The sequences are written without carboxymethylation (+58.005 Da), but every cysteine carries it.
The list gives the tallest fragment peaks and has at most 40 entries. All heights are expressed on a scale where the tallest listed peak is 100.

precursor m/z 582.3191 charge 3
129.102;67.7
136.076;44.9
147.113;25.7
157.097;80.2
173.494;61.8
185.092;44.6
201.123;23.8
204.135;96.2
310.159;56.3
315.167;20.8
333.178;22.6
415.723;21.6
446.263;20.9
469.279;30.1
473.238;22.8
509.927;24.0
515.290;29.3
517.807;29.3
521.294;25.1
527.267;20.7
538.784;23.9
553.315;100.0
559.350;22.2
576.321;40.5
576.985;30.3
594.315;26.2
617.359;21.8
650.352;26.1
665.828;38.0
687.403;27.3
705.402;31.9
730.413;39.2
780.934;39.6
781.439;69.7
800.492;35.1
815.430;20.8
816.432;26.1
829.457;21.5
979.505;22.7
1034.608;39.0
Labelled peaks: 129.102 y1-H2O, 147.113 y1, 157.097 a2, 185.092 b2, 204.135 y2, 315.167 y3-H2O, 333.178 y3, 446.263 y4, 469.279 y8^2, 473.238 b7^2, 517.807 y9^2, 527.267 internal-TK[Biotin]A, 553.315 y10^2, 559.350 y5, 576.321 parent-H2O^3, 650.352 b10^2, 687.403 y6, 730.413 y11^2, 780.934 y12^2, 781.439 y12^2 iso1, 800.492 y7, 829.457 y13^2, 1034.608 y9
ID: SPTK[Biotin]APHLQLIEGK
Estimated confidence: 90%
Theoretical neutral mass: 1743.9342 Da; Precursor error: +0.7 ppm; Matched intensity: 64%; Backbone bonds with an ion: 13 of 13; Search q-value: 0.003; Order not fixed by the main ion series: none

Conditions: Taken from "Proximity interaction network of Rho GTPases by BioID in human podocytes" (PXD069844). This sample is of Homo sapiens origin. Digestion protease: trypsin. The instrument in this experiment was Orbitrap Fusion.